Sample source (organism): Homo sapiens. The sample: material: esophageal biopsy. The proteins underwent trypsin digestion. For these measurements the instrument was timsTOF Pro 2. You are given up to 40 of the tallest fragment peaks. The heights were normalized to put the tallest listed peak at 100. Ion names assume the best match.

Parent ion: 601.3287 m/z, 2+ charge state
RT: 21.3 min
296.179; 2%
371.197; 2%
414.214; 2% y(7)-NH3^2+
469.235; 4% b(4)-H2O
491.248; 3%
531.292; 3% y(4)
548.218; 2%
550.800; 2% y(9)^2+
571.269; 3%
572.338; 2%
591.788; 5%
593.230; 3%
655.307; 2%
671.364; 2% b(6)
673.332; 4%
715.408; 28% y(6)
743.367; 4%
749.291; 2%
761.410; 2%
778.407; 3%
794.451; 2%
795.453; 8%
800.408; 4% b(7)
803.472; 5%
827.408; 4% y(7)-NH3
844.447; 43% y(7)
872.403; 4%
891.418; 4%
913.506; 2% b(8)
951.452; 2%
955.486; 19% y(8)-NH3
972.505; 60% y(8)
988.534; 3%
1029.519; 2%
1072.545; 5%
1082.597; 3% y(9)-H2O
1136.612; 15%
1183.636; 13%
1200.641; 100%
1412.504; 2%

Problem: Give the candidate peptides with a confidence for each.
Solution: TKQEIAEINR
P(correct): 0.99

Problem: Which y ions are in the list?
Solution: y4, y6, y7, y8 and y9.

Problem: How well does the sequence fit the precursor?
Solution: Error -2.8 ppm vs. calculated m/z 601.3304.